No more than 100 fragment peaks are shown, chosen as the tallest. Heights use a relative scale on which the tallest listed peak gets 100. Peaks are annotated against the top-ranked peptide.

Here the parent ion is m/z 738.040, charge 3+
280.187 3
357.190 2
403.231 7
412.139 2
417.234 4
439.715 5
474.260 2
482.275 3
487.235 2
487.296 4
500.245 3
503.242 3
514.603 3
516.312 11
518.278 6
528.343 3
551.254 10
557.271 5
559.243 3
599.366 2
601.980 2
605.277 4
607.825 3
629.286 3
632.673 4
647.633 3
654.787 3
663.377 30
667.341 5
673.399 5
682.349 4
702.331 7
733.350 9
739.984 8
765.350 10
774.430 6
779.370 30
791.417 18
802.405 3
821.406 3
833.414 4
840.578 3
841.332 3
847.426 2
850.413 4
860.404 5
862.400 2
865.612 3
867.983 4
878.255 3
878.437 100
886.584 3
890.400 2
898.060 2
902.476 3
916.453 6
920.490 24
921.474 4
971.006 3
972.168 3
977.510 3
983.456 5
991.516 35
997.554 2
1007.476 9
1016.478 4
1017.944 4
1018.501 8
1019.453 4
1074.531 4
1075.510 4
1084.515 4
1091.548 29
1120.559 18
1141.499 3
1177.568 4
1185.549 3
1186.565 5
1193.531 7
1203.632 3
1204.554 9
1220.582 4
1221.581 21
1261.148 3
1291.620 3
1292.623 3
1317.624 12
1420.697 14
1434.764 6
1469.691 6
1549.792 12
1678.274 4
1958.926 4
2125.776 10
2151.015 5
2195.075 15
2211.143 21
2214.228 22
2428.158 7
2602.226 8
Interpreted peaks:
403.231 → y4+
516.312 → y5+
663.377 → y6+
920.490 → y8+
1091.548 → y10+
1220.582 → y11+
667.341 → y12++
551.254 → b5+
779.370 → b7+
878.437 → b8+
439.715 → b8++
991.516 → b9+
1120.559 → b10+
1177.568 → b11+
1291.620 → b12+
1420.697 → b13+
902.476 → y8-H2O+
1074.531 → y10-NH3+
702.331 → b13-NH3++
1221.581 → y11+ isotope
1292.623 → b12+ isotope
Candidate: LGEHNIDVLEGNEQFINAAK as its M+1 isotope (confidence 0.90)
Modified residues: none
Calculated monoisotopic mass: 2210.0968 Da
Bond coverage: 11 of 19
Residues whose order the peaks leave open: L1-N5, I6-D7, N17-K20

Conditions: The material is from Homo sapiens. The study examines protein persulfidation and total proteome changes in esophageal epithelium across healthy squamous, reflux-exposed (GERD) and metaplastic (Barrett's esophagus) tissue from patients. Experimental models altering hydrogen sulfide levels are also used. Experimental condition: material: esophageal biopsy. Enzymatic digestion was performed using trypsin. Instrument | timsTOF Pro 2.